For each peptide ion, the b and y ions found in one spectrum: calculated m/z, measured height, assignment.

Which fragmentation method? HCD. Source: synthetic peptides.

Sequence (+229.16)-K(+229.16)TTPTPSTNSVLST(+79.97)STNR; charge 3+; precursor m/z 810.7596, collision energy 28
add_peak(175.119, 14) (y1)
add_peak(289.162, 5) (y2)
add_peak(294.218, 3) (b1²⁺)
add_peak(344.742, 10) (b2²⁺)
add_peak(390.210, 5) (y3)
add_peak(395.265, 66) (b3²⁺)
add_peak(477.242, 40) (y4)
add_peak(494.316, 100) (b5²⁺)
add_peak(586.358, 22) (b7²⁺)
add_peak(587.428, 6) (b1)
add_peak(636.882, 19) (b8²⁺)
add_peak(688.476, 3) (b2)
add_peak(693.903, 39) (b9²⁺)
add_peak(722.327, 11) (y13²⁺)
add_peak(737.419, 60) (b10²⁺)
add_peak(745.288, 5) (y6)
add_peak(786.953, 48) (b11²⁺)
add_peak(789.523, 10) (b3)
add_peak(843.496, 38) (b12²⁺)
add_peak(858.372, 13) (y7)
add_peak(887.012, 6) (b13²⁺)
add_peak(957.440, 5) (y8)
add_peak(987.624, 31) (b5)
add_peak(1171.709, 4) (b7)
add_peak(1443.648, 6) (y13)

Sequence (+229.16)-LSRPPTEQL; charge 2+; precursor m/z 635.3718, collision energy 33
add_peak(132.102, 3) (y1)
add_peak(260.160, 11) (y2)
add_peak(343.254, 27) (b1)
add_peak(389.203, 2) (y3)
add_peak(390.750, 3) (b5²⁺)
add_peak(430.286, 8) (b2)
add_peak(441.274, 10) (b6²⁺)
add_peak(505.795, 100) (b7²⁺)
add_peak(569.825, 76) (b8²⁺)
add_peak(586.387, 27) (b3)
add_peak(587.304, 3) (y5)
add_peak(684.356, 51) (y6)
add_peak(840.457, 5) (y7)
add_peak(927.489, 27) (y8)
add_peak(1010.583, 5) (b7)

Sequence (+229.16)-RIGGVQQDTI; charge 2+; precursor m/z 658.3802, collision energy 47
add_peak(132.102, 71) (y1)
add_peak(233.150, 60) (y2)
add_peak(356.737, 35) (b5²⁺)
add_peak(386.271, 95) (b1)
add_peak(420.766, 100) (b6²⁺)
add_peak(484.796, 38) (b7²⁺)
add_peak(499.355, 6) (b2)
add_peak(542.309, 79) (b8²⁺)
add_peak(556.377, 13) (b3)
add_peak(613.398, 71) (b4)
add_peak(712.467, 61) (b5)
add_peak(840.525, 42) (b6)
add_peak(930.489, 3) (y9)
add_peak(968.584, 6) (b7)
add_peak(1083.611, 14) (b8)

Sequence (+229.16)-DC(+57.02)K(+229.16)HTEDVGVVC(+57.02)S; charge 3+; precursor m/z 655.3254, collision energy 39
add_peak(106.050, 6) (y1)
add_peak(266.081, 40) (y2)
add_peak(345.197, 10) (b1)
add_peak(365.149, 3) (y3)
add_peak(431.746, 7) (b3²⁺)
add_peak(500.276, 18) (b4²⁺)
add_peak(505.228, 1) (b2)
add_peak(550.800, 7) (b5²⁺)
add_peak(615.321, 13) (b6²⁺)
add_peak(672.835, 100) (b7²⁺)
add_peak(722.369, 17) (b8²⁺)
add_peak(750.880, 82) (b9²⁺)
add_peak(800.414, 12) (b10²⁺)
add_peak(862.486, 1) (b3)

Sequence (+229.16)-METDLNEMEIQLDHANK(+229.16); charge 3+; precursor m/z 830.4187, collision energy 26
add_peak(349.711, 51) (y4²⁺)
add_peak(376.276, 17) (y1)
add_peak(407.224, 20) (y5²⁺)
add_peak(463.766, 23) (y6²⁺)
add_peak(490.319, 54) (y2)
add_peak(527.796, 28) (y7²⁺)
add_peak(561.356, 59) (y3)
add_peak(584.338, 41) (y8²⁺)
add_peak(698.415, 59) (y4)
add_peak(706.328, 28) (b4)
add_peak(714.379, 25) (y10²⁺)
add_peak(813.442, 77) (y5)
add_peak(819.412, 30) (b5)
add_peak(892.464, 55) (y13²⁺)
add_peak(926.526, 52) (y6)
add_peak(964.950, 56) (b14²⁺)
add_peak(1000.469, 100) (b15²⁺)
add_peak(1054.584, 49) (y7)
add_peak(1057.490, 30) (b16²⁺)
add_peak(1062.497, 63) (b7)
add_peak(1065.023, 23) (y16²⁺)
add_peak(1193.538, 23) (b8)
add_peak(1322.581, 82) (b9)
add_peak(1435.665, 24) (b10)

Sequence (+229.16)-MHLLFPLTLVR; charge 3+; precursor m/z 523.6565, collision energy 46
add_peak(175.119, 18) (y1)
add_peak(249.638, 13) (b2²⁺)
add_peak(274.187, 3) (y2)
add_peak(306.180, 5) (b3²⁺)
add_peak(361.211, 43) (b1)
add_peak(387.271, 4) (y3)
add_peak(488.319, 15) (y4)
add_peak(498.270, 100) (b2)
add_peak(601.403, 12) (y5)
add_peak(611.354, 22) (b3)
add_peak(698.456, 23) (y6)
add_peak(724.438, 4) (b4)
add_peak(845.524, 5) (y7)
add_peak(958.608, 1) (y8)

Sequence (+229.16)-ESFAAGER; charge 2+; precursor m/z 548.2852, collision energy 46
add_peak(175.119, 100) (y1)
add_peak(304.162, 7) (y2)
add_peak(359.213, 29) (b1)
add_peak(361.183, 9) (y3)
add_peak(432.220, 11) (y4)
add_peak(446.245, 44) (b2)
add_peak(503.257, 11) (y5)
add_peak(593.313, 58) (b3)
add_peak(650.326, 7) (y6)
add_peak(664.350, 63) (b4)
add_peak(735.387, 19) (b5)
add_peak(737.358, 26) (y7)
add_peak(792.409, 14) (b6)

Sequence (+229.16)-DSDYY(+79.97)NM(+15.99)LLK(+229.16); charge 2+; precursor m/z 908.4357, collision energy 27
add_peak(345.197, 52) (b1)
add_peak(376.276, 100) (y1)
add_peak(432.229, 12) (b2)
add_peak(489.360, 23) (y2)
add_peak(547.256, 83) (b3)
add_peak(602.444, 14) (y3)
add_peak(710.319, 10) (b4)
add_peak(749.479, 5) (y4)
add_peak(953.349, 6) (b5)
add_peak(1067.392, 6) (b6)
add_peak(1106.552, 7) (y6)
add_peak(1214.427, 5) (b7)
add_peak(1269.615, 25) (y7)
add_peak(1327.511, 8) (b8)
add_peak(1384.642, 6) (y8)
add_peak(1440.596, 22) (b9)
add_peak(1471.674, 14) (y9)

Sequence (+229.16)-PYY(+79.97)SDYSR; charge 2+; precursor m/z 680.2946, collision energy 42
add_peak(175.119, 64) (y1)
add_peak(262.151, 18) (y2)
add_peak(425.214, 100) (y3)
add_peak(490.286, 34) (b2)
add_peak(540.241, 6) (y4)
add_peak(627.273, 7) (y5)
add_peak(733.316, 13) (b3)
add_peak(820.348, 6) (b4)
add_peak(870.303, 4) (y6)
add_peak(935.375, 51) (b5)
add_peak(1033.366, 6) (y7)
add_peak(1098.438, 3) (b6)

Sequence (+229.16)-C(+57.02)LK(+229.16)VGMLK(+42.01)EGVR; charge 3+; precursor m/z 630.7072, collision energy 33
add_peak(175.119, 100) (y1)
add_peak(331.209, 67) (y3)
add_peak(390.201, 21) (b1)
add_peak(430.775, 32) (b3²⁺)
add_peak(460.251, 10) (y4)
add_peak(480.309, 44) (b4²⁺)
add_peak(503.285, 13) (b2)
add_peak(508.820, 17) (b5²⁺)
add_peak(574.340, 59) (b6²⁺)
add_peak(694.418, 21) (y10²⁺)
add_peak(715.935, 48) (b8²⁺)
add_peak(743.441, 13) (y6)
add_peak(750.960, 24) (y11²⁺)
add_peak(780.456, 71) (b9²⁺)
add_peak(808.967, 55) (b10²⁺)
add_peak(858.501, 35) (b11²⁺)
add_peak(931.503, 32) (y8)
add_peak(1030.571, 13) (y9)

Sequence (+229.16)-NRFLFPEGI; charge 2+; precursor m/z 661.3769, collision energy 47
add_peak(132.102, 89) (y1)
add_peak(189.123, 41) (y2)
add_peak(318.166, 15) (y3)
add_peak(344.213, 70) (b1)
add_peak(380.737, 85) (b4²⁺)
add_peak(415.219, 70) (y4)
add_peak(454.271, 37) (b5²⁺)
add_peak(500.314, 100) (b2)
add_peak(502.798, 26) (b6²⁺)
add_peak(562.287, 11) (y5)
add_peak(567.319, 19) (b7²⁺)
add_peak(760.467, 59) (b4)
add_peak(907.535, 26) (b5)
add_peak(978.541, 4) (y8)

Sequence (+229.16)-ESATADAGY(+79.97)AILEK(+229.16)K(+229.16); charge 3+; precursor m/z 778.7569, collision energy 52
add_peak(359.213, 100) (b1)
add_peak(376.276, 62) (y1)
add_peak(446.245, 87) (b2)
add_peak(517.282, 66) (b3)
add_peak(618.330, 48) (b4)
add_peak(689.367, 22) (b5)
add_peak(733.534, 15) (y2)
add_peak(804.394, 93) (b6)
add_peak(875.431, 18) (b7)
add_peak(932.452, 37) (b8)
add_peak(1159.781, 5) (y6)